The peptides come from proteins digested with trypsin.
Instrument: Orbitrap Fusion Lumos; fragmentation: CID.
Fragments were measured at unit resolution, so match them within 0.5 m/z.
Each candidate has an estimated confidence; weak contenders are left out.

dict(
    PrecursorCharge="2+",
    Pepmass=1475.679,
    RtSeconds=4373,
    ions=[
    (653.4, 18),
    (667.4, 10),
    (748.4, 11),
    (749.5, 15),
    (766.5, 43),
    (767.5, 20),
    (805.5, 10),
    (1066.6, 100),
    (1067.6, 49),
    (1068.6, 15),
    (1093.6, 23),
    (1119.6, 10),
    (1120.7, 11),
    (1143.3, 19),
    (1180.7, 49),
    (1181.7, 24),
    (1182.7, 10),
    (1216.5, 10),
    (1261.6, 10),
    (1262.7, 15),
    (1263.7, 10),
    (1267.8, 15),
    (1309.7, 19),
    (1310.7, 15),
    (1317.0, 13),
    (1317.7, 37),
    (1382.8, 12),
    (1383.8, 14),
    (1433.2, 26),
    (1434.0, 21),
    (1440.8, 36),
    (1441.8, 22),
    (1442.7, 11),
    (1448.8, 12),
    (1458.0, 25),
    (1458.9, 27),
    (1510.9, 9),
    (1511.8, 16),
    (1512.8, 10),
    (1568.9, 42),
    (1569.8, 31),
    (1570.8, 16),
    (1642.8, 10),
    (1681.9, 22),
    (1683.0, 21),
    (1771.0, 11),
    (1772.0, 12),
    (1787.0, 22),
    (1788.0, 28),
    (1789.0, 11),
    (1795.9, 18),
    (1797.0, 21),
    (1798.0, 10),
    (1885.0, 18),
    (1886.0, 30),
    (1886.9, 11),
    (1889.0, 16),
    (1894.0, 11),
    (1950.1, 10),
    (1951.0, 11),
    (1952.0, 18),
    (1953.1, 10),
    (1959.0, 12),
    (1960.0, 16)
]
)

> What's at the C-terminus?
Residue: arginine (R).

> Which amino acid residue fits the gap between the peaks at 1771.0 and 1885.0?
The match is asparagine (N): gap 114.0, residue mass 114.0.

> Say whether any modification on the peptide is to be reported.
Yes. Modification(s): carbamidomethylation on C19.

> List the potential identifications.
YDQIFVPEYNLGAMENPGC(+57.02)VTFTER
ID confidence: very high
Other contenders: -

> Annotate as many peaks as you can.
653.4 (y5), 1066.6 (y9), 1180.7 (y10), 1309.7 (y11), 1440.8 (y12), 1511.8 (y13), 1568.9 (y14), 1681.9 (y15), 1795.9 (y16), 1959.0 (y17), 667.4 (b5), 766.5 (b6), 1382.8 (b11), 1510.9 (b13), 1771.0 (b15), 1885.0 (b16), 748.4 (b6-18), 749.5 (b6-17), 767.5 (b6 iso1), 1067.6 (y9 iso1), 1181.7 (y10 iso1), 1310.7 (y11 iso1), 1441.8 (y12 iso1), 1512.8 (y13 iso1), 1569.8 (y14 iso1), 1683.0 (y15 iso1), 1772.0 (b15 iso1), 1797.0 (y16 iso1), 1960.0 (y17 iso1)

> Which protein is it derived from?
Aminopeptidase N (L860_00670, A0A9X5R3L7), residues 258 to 282 (not unique: other genes encoding it, 1).

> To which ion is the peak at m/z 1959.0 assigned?
The ion observed at m/z 1959.0 is y17. It represents the last 17 residues (YNLGAMENPGCVTFTER), charge 1+.

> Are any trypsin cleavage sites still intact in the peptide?
No, none.

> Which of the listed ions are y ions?
y5, y9, y10, y11, y12, y13, y14, y15, y16 and y17.